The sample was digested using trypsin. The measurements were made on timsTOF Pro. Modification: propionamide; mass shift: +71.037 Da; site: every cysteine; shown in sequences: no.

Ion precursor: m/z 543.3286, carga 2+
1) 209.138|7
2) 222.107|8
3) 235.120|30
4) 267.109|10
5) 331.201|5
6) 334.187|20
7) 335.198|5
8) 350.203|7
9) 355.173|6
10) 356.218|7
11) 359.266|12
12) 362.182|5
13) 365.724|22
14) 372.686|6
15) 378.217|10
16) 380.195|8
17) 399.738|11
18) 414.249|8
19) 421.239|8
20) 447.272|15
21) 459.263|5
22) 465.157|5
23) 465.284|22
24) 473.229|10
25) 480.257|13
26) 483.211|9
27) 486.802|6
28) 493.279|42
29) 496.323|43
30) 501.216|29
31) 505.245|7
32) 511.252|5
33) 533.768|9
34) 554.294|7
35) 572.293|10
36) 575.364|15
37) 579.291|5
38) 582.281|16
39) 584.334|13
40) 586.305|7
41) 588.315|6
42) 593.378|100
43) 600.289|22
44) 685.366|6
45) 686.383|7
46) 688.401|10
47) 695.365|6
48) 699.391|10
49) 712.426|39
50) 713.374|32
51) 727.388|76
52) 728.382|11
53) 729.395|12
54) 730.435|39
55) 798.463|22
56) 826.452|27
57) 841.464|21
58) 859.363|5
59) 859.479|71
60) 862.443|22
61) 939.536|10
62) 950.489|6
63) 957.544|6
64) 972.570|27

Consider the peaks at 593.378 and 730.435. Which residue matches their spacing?
The two peaks differ by 137.057; this matches histidine (H), residue mass 137.059.

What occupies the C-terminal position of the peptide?
K, that is, lysine.

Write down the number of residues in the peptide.
Peptide length = 9 residues.

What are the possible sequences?
LIEHPHVLK
Confidence: confident
Lower-ranked matches: none close

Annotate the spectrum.
internal HP 235.120, internal EH 267.109, internal PHV 334.187, b3 356.218, y3 359.266, internal IEH-H2O 362.182, y6^2 365.724, internal IEH 380.195, y7-H2O^2 421.239, internal PHVL 447.272, a4 465.284, b4 493.279, y4 496.323, y5 593.378, a6 699.391, b6 727.388, y6 730.435, a7 798.463, b7 826.452, y7-H2O 841.464, y7 859.479, b8 939.536, y8 972.570

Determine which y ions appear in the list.
y3, y4, y5, y6, y7 and y8.

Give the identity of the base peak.
m/z: 593.378 | Ion: y5 | Description: the last 5 residues (PHVLK), charge 1+

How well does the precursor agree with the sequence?
The m/z calculates to 543.3269, so the error is +3.1 ppm.

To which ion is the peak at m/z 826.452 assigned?
The signal at m/z 826.452 corresponds to b7, namely the first 7 residues (LIEHPHV), charge 1+.